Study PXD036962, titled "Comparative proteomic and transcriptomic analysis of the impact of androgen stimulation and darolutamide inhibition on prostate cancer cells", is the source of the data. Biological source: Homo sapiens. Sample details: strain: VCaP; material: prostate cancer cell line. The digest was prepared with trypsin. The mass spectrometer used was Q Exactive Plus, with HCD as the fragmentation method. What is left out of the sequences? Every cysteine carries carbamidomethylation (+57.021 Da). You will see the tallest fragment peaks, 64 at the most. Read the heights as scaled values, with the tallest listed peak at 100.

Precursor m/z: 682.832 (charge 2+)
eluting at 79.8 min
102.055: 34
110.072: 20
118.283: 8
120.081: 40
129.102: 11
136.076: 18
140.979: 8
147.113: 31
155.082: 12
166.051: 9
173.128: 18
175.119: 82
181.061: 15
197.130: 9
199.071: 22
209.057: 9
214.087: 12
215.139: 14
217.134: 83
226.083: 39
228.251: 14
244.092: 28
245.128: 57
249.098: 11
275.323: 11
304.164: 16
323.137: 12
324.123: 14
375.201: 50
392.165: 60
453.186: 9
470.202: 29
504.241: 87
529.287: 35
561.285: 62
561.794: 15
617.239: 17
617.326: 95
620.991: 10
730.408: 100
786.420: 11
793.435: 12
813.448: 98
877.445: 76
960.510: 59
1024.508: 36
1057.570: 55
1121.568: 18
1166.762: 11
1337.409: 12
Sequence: ENPFM(ox)LLEAER [0.99]
Formula: C59H93N15O20S
Calculated mass: 1363.6442 Da
Matched intensity: 80%
Backbone bonds with an ion: 9 of 10
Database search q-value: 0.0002
Protein match: Taperin (TPRN, Q4KMQ1)
Protein positions: 58-68
Fragment ions:
m/z 102.055: a1
m/z 120.081: imm(F)
m/z 175.119: y1
m/z 217.134: int(PF-CO)
m/z 226.083: b2-H2O
m/z 244.092: b2
m/z 245.128: int(PF)
m/z 304.164: y2
m/z 323.137: b3-H2O
m/z 324.123: b3-NH3
m/z 375.201: y3
m/z 392.165: int(PFM(ox))
m/z 470.202: b4-H2O
m/z 504.241: y4
m/z 529.287: y9-CH4SO(2+)
m/z 561.285: y9(2+)
m/z 617.239: b5-H2O
m/z 617.326: y5
m/z 730.408: y6
m/z 813.448: y7-CH4SO
m/z 877.445: y7
m/z 960.510: y8-CH4SO
m/z 1024.508: y8
m/z 1057.570: y9-CH4SO
m/z 1121.568: y9